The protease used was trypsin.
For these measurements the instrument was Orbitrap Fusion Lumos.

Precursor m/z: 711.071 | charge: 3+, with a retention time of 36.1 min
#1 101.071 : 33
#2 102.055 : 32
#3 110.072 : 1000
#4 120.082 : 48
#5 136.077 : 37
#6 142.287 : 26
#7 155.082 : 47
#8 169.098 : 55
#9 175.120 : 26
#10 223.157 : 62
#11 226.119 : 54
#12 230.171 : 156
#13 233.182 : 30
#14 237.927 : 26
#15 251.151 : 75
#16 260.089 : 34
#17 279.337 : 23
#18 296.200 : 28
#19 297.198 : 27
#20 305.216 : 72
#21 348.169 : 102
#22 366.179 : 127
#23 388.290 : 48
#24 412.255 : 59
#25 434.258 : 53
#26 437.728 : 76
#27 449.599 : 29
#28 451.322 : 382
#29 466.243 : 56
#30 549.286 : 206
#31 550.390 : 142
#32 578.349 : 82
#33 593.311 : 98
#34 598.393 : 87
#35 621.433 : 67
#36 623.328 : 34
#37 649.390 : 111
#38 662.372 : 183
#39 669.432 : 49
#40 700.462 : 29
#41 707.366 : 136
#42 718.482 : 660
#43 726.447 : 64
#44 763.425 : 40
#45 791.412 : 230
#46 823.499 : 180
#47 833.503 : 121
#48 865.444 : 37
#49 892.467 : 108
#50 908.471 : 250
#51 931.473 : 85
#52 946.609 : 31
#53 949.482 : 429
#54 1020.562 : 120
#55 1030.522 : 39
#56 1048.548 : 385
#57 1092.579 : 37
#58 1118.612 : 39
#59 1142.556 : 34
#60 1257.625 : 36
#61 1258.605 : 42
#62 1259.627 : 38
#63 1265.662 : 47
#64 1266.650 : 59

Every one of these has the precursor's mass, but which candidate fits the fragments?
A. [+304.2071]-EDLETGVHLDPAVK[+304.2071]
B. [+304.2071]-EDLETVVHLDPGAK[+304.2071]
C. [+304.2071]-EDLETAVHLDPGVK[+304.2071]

A

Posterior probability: 99%
Ions assigned: {"102.055": "imm E", "110.072": "imm H", "169.098": "PA internal", "223.157": "HL-CO internal", "251.151": "HL internal", "305.216": "cleaved tag", "366.179": "HLD internal", "434.258": "b1", "451.322": "y1", "549.286": "b2", "550.390": "y2", "593.311": "b8^2+", "621.433": "y3", "662.372": "b3", "707.366": "b10^2+", "718.482": "y4", "791.412": "b4", "833.503": "y5", "892.467": "b5", "931.473": "b6-H2O", "949.482": "b6", "1020.562": "a7", "1048.548": "b7"}